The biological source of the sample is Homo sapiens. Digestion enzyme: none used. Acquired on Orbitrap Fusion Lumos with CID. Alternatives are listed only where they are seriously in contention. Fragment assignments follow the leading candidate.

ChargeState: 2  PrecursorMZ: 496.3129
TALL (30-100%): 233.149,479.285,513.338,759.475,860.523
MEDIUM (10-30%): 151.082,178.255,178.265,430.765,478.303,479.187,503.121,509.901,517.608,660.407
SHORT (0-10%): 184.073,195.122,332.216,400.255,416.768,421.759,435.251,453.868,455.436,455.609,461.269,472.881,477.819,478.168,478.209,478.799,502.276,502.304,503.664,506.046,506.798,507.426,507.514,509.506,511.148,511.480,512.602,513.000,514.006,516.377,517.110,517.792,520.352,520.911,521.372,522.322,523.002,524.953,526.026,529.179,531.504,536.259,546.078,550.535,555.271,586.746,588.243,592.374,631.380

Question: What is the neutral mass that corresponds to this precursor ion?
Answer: Applying (m/z − 1.00728) × 2 yields 990.611 Da.

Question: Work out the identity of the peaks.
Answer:
b(7) 759.475
b(5) 513.338
b(8) 860.523
y(2) 233.149
y(4) 479.285
b(6) 660.407
b(8)++ 430.765
b(4) 400.255
y(5) 592.374
y(3) 332.216
b(8)-H2O++ 421.759

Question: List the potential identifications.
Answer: KASIIFVTL
ID confidence: 99%
Next best: none found